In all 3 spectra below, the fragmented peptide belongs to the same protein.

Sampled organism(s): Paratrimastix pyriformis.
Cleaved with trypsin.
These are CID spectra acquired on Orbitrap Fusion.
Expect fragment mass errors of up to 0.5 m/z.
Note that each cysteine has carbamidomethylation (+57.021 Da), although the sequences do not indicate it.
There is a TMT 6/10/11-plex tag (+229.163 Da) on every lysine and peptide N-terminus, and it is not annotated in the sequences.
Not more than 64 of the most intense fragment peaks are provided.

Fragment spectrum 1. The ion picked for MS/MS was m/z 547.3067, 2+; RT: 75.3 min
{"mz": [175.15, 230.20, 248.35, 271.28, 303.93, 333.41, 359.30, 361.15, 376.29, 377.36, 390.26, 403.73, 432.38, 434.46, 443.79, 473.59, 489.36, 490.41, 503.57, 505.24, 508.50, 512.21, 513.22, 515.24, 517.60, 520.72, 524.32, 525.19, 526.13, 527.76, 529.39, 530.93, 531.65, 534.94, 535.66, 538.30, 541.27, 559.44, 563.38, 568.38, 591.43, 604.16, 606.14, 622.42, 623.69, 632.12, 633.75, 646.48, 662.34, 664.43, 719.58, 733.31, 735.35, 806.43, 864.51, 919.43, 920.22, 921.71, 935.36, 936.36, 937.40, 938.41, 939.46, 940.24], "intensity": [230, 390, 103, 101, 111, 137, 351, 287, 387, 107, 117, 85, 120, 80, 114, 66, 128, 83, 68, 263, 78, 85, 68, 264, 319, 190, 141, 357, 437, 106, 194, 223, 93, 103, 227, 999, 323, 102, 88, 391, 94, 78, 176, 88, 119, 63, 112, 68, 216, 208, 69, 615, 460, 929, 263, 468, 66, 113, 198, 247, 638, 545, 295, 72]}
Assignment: MAMTAAIR
Confidence: very strong, 99%
Alternative assignments: n/a
Assigned peaks: 175.15 = y(1), 359.30 = y(3), 662.34 = y(6), 733.31 = y(7), 361.15 = b(1), 563.38 = b(3), 664.43 = b(4), 735.35 = b(5), 806.43 = b(6), 919.43 = b(7), 646.48 = b(4)-H2O, 538.30 = parent-H2O++

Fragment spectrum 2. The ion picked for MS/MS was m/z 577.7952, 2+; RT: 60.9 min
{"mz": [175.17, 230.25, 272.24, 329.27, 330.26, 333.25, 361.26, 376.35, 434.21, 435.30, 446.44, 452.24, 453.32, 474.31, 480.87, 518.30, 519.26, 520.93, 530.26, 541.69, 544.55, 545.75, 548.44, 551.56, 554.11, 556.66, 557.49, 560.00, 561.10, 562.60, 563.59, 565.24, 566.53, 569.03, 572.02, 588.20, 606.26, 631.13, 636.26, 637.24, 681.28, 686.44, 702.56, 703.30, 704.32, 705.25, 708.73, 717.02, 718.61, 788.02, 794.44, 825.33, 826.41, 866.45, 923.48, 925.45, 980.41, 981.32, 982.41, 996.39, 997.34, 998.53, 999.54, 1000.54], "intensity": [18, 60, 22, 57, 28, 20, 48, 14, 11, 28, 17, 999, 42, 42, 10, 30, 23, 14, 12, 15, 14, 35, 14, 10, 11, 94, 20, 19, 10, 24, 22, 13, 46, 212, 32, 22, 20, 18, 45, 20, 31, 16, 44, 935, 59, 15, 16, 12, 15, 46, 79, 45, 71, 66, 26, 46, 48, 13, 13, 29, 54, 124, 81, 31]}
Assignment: MINDYGGR
Confidence: very strong, 99%
Alternative assignments: n/a
Assigned peaks: 175.17 = y(1), 452.24 = y(4), 681.28 = y(6), 794.44 = y(7), 361.26 = b(1), 474.31 = b(2), 703.30 = b(4), 866.45 = b(5), 923.48 = b(6), 980.41 = b(7), 272.24 = y(3)-NH3, 435.30 = y(4)-NH3, 333.25 = a(1), 569.03 = parent-H2O++, 453.32 = y(4) iso1, 704.32 = b(4) iso1, 981.32 = b(7) iso1

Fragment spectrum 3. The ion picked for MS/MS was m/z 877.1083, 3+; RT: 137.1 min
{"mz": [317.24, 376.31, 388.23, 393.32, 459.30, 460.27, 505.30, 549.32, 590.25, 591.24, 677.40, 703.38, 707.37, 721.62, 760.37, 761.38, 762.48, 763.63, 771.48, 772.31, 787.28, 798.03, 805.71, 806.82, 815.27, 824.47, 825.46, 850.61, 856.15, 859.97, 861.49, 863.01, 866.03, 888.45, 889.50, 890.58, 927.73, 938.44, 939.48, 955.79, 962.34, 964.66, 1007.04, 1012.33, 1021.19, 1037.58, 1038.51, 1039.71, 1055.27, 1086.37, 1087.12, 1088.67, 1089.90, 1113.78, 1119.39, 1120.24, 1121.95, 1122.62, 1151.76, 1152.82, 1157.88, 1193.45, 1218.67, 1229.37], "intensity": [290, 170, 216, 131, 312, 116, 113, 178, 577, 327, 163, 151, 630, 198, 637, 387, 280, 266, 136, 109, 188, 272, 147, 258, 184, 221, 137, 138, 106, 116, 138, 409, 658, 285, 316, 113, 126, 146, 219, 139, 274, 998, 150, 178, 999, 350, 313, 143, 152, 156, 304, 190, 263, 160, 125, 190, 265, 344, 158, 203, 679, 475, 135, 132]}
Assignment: YGVGAFNVNNM[Oxidation]ESLQGIMAAAAR
Confidence: very strong, 99%
Alternative assignments: n/a
Assigned peaks: 317.24 = y(3), 388.23 = y(4), 459.30 = y(5), 590.25 = y(6), 703.38 = y(7), 760.37 = y(8), 888.45 = y(9), 1088.67 = y(11), 1119.39 = y(22)++, 393.32 = b(1), 549.32 = b(3), 677.40 = b(5), 824.47 = b(6), 938.44 = b(7), 1037.58 = b(8), 771.48 = b(12)++, 1086.37 = b(18)++, 460.27 = y(5) iso1, 761.38 = y(8) iso1, 825.46 = b(6) iso1

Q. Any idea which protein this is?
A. fructose-bisphosphate aldolase (FBA, A0SNW9).

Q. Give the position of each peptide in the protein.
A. YGVGAFNVNNMESLQGIMAAAAR (18-40), MINDYGGR (220-227), MAMTAAIR (258-265).

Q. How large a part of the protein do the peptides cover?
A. Coverage by residue: 39 of 323 (12%).